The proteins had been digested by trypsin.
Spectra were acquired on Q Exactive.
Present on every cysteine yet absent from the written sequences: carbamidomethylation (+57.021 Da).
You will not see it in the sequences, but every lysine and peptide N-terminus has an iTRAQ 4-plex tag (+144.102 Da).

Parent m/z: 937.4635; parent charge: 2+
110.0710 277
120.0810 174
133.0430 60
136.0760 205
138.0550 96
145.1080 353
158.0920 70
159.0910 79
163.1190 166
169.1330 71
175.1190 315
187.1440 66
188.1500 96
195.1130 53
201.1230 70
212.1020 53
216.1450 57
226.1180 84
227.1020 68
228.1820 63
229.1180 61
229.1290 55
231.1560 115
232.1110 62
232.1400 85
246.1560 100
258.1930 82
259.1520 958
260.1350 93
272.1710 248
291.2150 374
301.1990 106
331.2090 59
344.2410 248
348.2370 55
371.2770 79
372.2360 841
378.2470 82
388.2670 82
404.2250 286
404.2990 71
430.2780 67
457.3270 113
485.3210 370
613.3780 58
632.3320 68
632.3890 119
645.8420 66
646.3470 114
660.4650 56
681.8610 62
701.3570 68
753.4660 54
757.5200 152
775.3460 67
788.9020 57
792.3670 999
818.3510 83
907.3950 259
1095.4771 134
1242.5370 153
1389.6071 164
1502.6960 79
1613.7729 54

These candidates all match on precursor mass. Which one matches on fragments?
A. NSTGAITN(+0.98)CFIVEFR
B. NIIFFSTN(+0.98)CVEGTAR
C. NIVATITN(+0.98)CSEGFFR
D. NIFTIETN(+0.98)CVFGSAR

Answer: B, NIIFFSTN(+0.98)CVEGTAR. Compare the matched b and y ions: 2 for A, 14 for B, 4 for C and 5 for D.

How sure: 99%
Ions assigned: 792.3670 is y7+, 259.1520 is b1+, 372.2360 is b2+, 485.3210 is b3+, 145.1080 is intact tag, 175.1190 is y1+, 404.2250 is y4+, 907.3950 is y8+, 344.2410 is a2+, 120.0810 is immonium F, 1389.6071 is y12+, 1242.5370 is y11+, 1095.4771 is y10+, 632.3890 is b4+, 231.1560 is a1+, 457.3270 is a3+, 246.1560 is y2+, 1502.6960 is y13+, 201.1230 is int(VE-CO), 158.0920 is y1-NH3+, 632.3320 is y6+, 775.3460 is y7-NH3+, 229.1180 is int(VE), 133.0430 is immonium C(cam), 229.1290 is y2-NH3+